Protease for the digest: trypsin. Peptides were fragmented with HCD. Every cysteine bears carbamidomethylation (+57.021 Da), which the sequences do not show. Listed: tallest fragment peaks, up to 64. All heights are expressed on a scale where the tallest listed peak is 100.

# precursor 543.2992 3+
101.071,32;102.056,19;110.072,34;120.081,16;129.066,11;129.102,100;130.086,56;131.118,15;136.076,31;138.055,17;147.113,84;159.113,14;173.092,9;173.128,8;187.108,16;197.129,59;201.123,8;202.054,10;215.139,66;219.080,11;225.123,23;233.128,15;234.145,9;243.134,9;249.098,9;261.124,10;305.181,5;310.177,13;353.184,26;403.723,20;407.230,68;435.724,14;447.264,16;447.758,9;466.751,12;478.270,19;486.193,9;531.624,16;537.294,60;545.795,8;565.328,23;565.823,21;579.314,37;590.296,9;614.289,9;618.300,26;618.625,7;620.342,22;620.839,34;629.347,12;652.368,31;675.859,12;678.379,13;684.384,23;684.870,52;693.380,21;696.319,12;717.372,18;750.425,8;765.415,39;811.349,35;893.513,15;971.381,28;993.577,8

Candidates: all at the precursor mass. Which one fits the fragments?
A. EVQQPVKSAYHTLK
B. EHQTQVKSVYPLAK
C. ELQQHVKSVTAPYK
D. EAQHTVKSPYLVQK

C, ELQQHVKSVTAPYK. The counts of b and y ions that match are 1 for A, 1 for B, 13 for C and 1 for D.

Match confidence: 99%
Labelled peaks: 147.113: y1, 310.177: y2, 407.230: y3, 478.270: y4, 579.314: y5, 678.379: y6, 765.415: y7, 893.513: y8, 447.264: y8++, 565.328: y10++, 629.347: y11++, 693.380: y12++, 243.134: b2, 129.102: y1-H2O, 130.086: y1-NH3, 620.342: y11-H2O++, 620.839: y11-NH3++, 684.384: y12-H2O++, 684.870: y12-NH3++, 225.123: b2-H2O, 353.184: b3-H2O, 618.300: b5-H2O, 717.372: b6-H2O, 466.751: b8-H2O++, 102.056: a1, 215.139: a2, 537.294: p-H2O+++, 159.113: SV-CO internal, 173.092: TA internal, 173.128: VT-CO internal, 187.108: SV internal, 201.123: VT internal, 233.128: PY-CO internal, 261.124: PY internal, 101.071: imm(Q), 110.072: imm(H), 136.076: imm(Y)